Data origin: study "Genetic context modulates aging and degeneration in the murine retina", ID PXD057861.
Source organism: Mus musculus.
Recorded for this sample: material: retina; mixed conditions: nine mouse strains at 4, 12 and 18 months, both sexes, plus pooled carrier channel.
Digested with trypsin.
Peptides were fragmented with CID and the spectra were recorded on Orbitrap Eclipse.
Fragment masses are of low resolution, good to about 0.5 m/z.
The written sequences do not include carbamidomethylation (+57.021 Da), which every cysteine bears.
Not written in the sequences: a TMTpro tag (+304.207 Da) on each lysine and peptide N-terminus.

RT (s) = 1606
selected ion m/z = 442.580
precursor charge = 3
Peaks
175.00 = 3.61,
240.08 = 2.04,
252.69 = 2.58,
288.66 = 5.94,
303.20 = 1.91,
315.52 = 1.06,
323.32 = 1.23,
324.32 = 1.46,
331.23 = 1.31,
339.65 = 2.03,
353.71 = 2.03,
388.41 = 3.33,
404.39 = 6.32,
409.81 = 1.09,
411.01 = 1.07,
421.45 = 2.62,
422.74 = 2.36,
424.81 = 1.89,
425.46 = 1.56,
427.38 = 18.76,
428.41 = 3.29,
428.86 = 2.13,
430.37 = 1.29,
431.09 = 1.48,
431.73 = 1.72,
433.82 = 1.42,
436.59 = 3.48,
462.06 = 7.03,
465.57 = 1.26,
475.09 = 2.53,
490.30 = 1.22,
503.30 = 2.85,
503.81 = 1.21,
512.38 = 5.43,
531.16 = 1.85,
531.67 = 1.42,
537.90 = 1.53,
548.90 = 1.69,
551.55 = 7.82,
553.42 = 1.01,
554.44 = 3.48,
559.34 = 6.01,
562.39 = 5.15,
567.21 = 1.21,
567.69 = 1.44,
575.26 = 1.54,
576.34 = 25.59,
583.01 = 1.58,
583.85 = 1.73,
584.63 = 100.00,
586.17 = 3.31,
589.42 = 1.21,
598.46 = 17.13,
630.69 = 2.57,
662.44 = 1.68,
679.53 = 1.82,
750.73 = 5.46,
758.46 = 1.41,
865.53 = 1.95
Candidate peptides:
#1 RDAQFTQR: very high
Elemental formula: C50[13C]7H93N17[15N]2O17 | Species: Mus musculus | Precursor neutral mass: 1324.718 Da | Termini: one end was not made by the enzyme | Order not shown by the fragments: R1-Q4, Q7-R8
Fragment assignments: 388.41 [b4++]; 404.39 [y3]; 462.06 [b5++]; 512.38 [b6++]; 551.55 [y4]; 576.34 [b2 or b7++]